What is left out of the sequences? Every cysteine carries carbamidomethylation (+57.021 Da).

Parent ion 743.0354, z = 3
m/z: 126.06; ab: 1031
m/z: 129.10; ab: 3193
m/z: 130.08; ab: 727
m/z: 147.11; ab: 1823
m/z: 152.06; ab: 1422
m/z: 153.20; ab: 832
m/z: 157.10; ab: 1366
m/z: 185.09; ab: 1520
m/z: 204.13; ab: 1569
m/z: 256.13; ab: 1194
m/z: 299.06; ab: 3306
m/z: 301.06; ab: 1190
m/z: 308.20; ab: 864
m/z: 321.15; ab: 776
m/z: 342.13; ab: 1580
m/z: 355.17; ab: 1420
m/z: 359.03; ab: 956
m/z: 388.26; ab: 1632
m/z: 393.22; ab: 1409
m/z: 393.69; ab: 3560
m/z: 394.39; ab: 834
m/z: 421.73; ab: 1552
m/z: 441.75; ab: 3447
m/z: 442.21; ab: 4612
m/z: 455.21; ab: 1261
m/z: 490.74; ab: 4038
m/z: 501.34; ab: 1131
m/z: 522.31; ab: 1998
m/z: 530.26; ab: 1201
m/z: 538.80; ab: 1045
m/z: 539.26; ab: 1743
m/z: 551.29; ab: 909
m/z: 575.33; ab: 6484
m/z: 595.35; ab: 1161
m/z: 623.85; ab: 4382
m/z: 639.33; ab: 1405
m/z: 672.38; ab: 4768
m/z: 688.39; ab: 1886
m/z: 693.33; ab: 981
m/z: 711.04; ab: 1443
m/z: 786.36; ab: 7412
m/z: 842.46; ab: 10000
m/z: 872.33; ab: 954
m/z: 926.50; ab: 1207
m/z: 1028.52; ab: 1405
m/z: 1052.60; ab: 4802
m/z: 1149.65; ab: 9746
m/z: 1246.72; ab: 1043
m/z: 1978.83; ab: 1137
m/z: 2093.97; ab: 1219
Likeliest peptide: KGPRT(ph)PS(ph)PPPPIPEDIALGK
Certainty: firm
Not ruled out: nothing close
Calculated monoisotopic mass: 2226.0851 Da; Mass error: -0.3 ppm; Backbone bonds with an ion: 9 of 19; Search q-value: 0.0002; Protein: Zinc finger CCCH domain-containing protein 13 (ZC3H13, Q5T200); Position in protein: 259-278; Organism: Homo sapiens; Neutral mass: 2226.084 Da; Residues whose order the peaks leave open: K1-S7, P11-I12, P13-D15, A17-L18
Marked peaks:
m/z 842.46: y8+
m/z 1149.65: y11+
m/z 786.36: b7-H3PO4+
m/z 575.33: y11++
m/z 1052.60: y10+
m/z 672.38: y13++
m/z 442.21: b8-H3PO4++
m/z 623.85: y12++
m/z 490.74: b9-H3PO4++
m/z 393.69: b7-H3PO4++
m/z 129.10: y1-H2O+
m/z 522.31: b5-H3PO4+
m/z 147.11: y1+
m/z 539.26: b10-H3PO4++
m/z 388.26: y4+
m/z 342.13: int. PED
m/z 204.13: y2+
m/z 421.73: y8++
m/z 639.33: int. PEDIAL
m/z 455.21: int. IPED
m/z 501.34: y5+
m/z 1246.72: y12+
m/z 693.33: b12++
m/z 308.20: int. PPI
m/z 130.08: y1-NH3+

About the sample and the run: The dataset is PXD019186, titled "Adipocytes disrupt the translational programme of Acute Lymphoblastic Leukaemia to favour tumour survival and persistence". The sample was prepared from Homo sapiens. Sample details: strain: Nalm-6; material: leukaemia cells isolated from co-culture; health: acute lymphoblastic leukaemia; medium: RPMI 1640 with 10% FBS; extract: phosphopeptides (TiO2 enrichment). For digestion, trypsin was used. The instrument used was Q Exactive.